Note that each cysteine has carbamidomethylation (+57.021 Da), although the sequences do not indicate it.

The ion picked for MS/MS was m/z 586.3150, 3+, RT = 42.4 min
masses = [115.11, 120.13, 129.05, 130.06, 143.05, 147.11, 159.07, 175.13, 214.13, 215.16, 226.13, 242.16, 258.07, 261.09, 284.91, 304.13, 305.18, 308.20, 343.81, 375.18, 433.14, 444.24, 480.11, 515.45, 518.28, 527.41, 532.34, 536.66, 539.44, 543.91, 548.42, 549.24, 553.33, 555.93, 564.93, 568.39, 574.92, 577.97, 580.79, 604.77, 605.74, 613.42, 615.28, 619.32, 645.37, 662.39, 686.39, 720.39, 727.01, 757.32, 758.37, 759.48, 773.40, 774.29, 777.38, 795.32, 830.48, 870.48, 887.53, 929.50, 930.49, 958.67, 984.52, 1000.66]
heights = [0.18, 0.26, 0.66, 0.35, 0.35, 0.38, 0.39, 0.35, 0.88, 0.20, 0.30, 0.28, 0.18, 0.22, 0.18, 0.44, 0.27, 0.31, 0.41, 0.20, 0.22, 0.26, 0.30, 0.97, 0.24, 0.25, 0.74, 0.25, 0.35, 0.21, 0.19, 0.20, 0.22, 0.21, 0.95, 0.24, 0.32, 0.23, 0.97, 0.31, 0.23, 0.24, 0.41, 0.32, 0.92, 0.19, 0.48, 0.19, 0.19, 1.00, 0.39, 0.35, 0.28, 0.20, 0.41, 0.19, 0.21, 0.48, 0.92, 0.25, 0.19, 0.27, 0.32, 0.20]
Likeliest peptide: RSDANAAALNKIVEER (99%)
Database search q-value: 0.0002; Order not fixed by the main ion series: R1-A6
Interpreted peaks: b(8) or y(14)++ (757.32), y(7) (887.53), y(5) (645.37), y(4) (532.34), a(1) (129.05), b(7) (686.39), b(9) (870.48), y(2) (304.13), b(7)++ (343.81), b(6) (615.28), y(1) (175.13), b(10) (984.52), b(6)++ (308.20), b(2)-H2O (226.13), y(6) (773.40), y(7)++ (444.24), y(9)++ (536.66), b(12)++ (613.42), y(3) (433.14), y(8) (1000.66)

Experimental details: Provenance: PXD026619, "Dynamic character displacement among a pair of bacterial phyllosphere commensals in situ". Organisms in this study: Rhizobium sp. Leaf68 and Sphingomonas sp. Leaf257. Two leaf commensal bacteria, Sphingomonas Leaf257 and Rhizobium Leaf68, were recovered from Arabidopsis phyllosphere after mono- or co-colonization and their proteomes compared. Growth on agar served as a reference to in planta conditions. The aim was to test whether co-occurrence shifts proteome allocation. Cell pellets lysed in urea with sonication, reduced, alkylated, trypsin digested, C18 desalted; analysed by nanoUPLC on Orbitrap Fusion Tribrid, 3% ACN/0.1% FA resolubilization. Proteolysis: trypsin. Data were collected with HCD fragmentation on Orbitrap Fusion. MS2 resolution: low (0.5 m/z tolerance).